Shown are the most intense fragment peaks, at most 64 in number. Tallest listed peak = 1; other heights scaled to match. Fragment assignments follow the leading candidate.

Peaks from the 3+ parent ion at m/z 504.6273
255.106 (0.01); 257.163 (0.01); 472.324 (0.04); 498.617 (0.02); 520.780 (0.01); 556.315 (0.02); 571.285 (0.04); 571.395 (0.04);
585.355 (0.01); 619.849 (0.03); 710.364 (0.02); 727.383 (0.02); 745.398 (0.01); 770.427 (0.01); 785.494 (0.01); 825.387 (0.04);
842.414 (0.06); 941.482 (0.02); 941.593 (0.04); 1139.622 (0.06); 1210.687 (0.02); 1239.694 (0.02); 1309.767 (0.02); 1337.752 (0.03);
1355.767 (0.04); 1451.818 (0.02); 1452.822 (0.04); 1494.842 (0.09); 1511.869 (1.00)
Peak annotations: 472.324 is y4 | 571.395 is y5 +V | 785.494 is y7 +DV | 941.593 is y8 +R | 585.355 is y10++ +LD | 1355.767 is y12 +GE | 571.285 is b5 | 727.383 is b6 +R | 842.414 is b7 +D | 941.482 is b8 +V | 520.780 is b9++ +V | 1139.622 is b10 +V | 619.849 is b11++ +V | 1337.752 is b12 +V | 257.163 is y2-NH3 | 710.364 is b6-NH3 | 825.387 is b7-NH3 | 1309.767 is a12 | 1511.869 is parent
Shortlist: {"RGELDRDVVVVVR": "99%"}
Modified residues: none; Error: +1.4 ppm; Matched intensity: 85%; Cleavages seen: 10 of 12; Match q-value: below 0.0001; From protein: Phosphogluconate dehydratase (edd, A0A0H3CB86); Protein positions: 465-477; Precursor neutral mass: 1510.860 Da; Residues whose order the peaks leave open: G2-E3, L4-D5

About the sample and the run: Material from Caulobacter vibrioides NA1000 was analysed. Sample details: strain: NA1000; material: whole cells. Proteins were subjected to digestion with trypsin. Instrument of acquisition: timsTOF Pro.